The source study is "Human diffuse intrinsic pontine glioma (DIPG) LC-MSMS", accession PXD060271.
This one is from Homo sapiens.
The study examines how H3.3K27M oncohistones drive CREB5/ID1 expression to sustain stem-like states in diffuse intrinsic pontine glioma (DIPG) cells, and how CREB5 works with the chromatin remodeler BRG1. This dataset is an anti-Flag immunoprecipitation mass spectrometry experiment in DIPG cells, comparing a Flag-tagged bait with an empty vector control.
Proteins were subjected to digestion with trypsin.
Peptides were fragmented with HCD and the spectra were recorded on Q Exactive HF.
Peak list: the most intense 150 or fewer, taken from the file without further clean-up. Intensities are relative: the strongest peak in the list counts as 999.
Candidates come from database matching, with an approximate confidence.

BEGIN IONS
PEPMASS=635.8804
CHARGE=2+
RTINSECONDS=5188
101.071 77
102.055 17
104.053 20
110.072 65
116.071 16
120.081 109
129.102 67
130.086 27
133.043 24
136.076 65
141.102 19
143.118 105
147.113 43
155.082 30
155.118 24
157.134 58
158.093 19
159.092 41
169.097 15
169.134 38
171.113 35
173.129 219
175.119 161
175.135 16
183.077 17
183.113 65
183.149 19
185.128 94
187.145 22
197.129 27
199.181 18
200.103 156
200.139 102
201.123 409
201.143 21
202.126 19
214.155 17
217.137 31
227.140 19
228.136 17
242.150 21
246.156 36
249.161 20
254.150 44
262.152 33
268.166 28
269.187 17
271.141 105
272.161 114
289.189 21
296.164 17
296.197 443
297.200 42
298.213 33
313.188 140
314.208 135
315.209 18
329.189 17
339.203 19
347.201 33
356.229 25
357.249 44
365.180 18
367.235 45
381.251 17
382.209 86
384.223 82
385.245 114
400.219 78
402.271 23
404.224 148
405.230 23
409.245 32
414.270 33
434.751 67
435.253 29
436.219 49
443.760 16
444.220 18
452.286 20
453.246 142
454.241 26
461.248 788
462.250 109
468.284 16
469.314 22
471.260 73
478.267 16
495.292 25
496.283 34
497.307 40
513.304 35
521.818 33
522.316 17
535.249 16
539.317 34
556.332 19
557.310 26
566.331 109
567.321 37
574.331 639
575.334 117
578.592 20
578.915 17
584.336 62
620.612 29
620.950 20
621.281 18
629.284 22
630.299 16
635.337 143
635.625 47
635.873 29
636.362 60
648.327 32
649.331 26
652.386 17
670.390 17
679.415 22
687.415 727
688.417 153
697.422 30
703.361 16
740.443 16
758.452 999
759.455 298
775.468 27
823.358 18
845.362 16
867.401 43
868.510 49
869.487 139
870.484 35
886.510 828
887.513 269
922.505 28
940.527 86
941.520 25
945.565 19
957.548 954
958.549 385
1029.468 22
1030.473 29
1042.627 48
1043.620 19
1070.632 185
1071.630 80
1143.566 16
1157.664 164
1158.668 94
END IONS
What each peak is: 175.119 (y1 +R) | 246.156 (y2 +A) | 347.201 (y3 +T) | 404.224 (y4 +G) | 461.248 (y5 +G) | 574.331 (y6 +L) | 687.415 (y7 +L) | 758.452 (y8 +A) | 886.510 (y9 +Q) | 443.760 (y9(2+)) | 957.548 (y10 +A) | 1070.632 (y11 +I) | 1157.664 (y12 +S) | 201.123 (b2 +IS) | 314.208 (b3 +I) | 385.245 (b4 +A) | 513.304 (b5 +Q) | 584.336 (b6 +A) | 697.422 (b7 +L) | 158.093 (y1-17) | 444.220 (y5-17) | 557.310 (y6-17) | 670.390 (y7-17) | 740.443 (y8-18) | 869.487 (y9-17) | 434.751 (y9-18(2+)) | 940.527 (y10-17) | 183.113 (b2-18) | 296.197 (b3-18) | 367.235 (b4-18) | 495.292 (b5-18) | 566.331 (b6-18) | 679.415 (b7-18) | 173.129 (a2) | 357.249 (a4) | 143.118 (int(LG-28)) | 157.134 (int(IA-28)) | 171.113 (int(LG)) | 185.128 (int(IA)) | 200.103 (int(AQ)) | 228.136 (int(LGG)) | 254.150 (int(SIA-18)) | 271.141 (int(AQA)) | 272.161 (int(SIA)) | 298.213 (int(ALL)) | 313.188 (int(IAQ)) | 384.223 (int(IAQA)) | 400.219 (int(SIAQ)) | 101.071 (Q immonium) | 202.126 (b2 iso1) | 297.200 (b3-18 iso1) | 315.209 (b3 iso1) | 405.230 (y4 iso1) | 435.253 (y9-18(2+) iso1) | 462.250 (y5 iso1) | 575.334 (y6 iso1) | 688.417 (y7 iso1) | 759.455 (y8 iso1) | 870.484 (y9-17 iso1) | 887.513 (y9 iso1) | 958.549 (y10 iso1) | 1071.630 (y11 iso1) | 1158.668 (y12 iso1)
Top candidate: ISIAQALLGGTAR (99%)
Mods: none; Molecular formula: C55H99N17O17; Error: +4.5 ppm; Protein match: DnaJ homolog subfamily A member 3, mitochondrial (DNAJA3, Q96EY1); Location: 352-364; Taxon: Homo sapiens; Neutral mass: 1269.746 Da